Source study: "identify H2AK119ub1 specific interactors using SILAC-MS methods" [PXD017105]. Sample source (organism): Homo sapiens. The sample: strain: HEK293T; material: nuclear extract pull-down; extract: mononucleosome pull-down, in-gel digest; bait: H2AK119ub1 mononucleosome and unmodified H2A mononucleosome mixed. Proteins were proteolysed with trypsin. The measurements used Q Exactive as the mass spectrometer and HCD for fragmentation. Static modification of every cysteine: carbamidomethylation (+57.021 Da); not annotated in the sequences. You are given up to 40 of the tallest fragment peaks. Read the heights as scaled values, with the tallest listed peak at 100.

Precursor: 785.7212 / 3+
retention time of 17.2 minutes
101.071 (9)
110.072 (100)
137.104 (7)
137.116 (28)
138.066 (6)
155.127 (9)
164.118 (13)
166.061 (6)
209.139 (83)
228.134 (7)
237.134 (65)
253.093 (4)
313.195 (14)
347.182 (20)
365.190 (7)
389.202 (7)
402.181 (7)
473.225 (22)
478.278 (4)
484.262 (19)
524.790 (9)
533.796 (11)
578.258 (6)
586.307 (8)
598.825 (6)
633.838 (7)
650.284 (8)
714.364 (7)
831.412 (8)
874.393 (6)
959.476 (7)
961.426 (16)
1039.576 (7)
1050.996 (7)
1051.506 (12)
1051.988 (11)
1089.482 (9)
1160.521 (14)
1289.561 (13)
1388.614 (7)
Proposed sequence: HVQLTHDK[Label:13C(6)15N(2)]VEAQSCQLCGTK[Label:13C(6)15N(2)] [near certain, 99%]
Theoretical neutral mass: 2354.1442 Da
Backbone bonds with an ion: 15 of 19
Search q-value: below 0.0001
Source protein: PR domain zinc finger protein 15 (PRDM15, P57071)
Residues: 848-867
Taxon: Homo sapiens
Precursor neutral mass: 2354.142 Da
Residues whose order the peaks leave open: H1-V2, T5-D7, G18-T19
Explained peaks: 110.07 = Imm-H | 209.14 = a2 | 237.13 = b2 | 137.12 = y1-H2O | 473.23 = y4 | 347.18 = b3-H2O | 484.26 = b8^2 | 961.43 = y8 | 313.20 = y3 | 1160.52 = y10 | 1289.56 = y11 | 1051.51 = y18-NH3^2 | 533.80 = b9^2 | 101.07 = Imm-Q | 1089.48 = y9 | 155.13 = y1 | 524.79 = b9-H2O^2 | 586.31 = y5 | 831.41 = b7 | 714.36 = y6 | 389.20 = int HDK[Label:13C(6)15N(2)] | 633.84 = b11^2 | 365.19 = b3 | 1051.00 = y18-H2O^2 | 1388.61 = y12 | 402.18 = int CQL | 228.13 = int VQ | 874.39 = y7 | 478.28 = b4 | 253.09 = int HD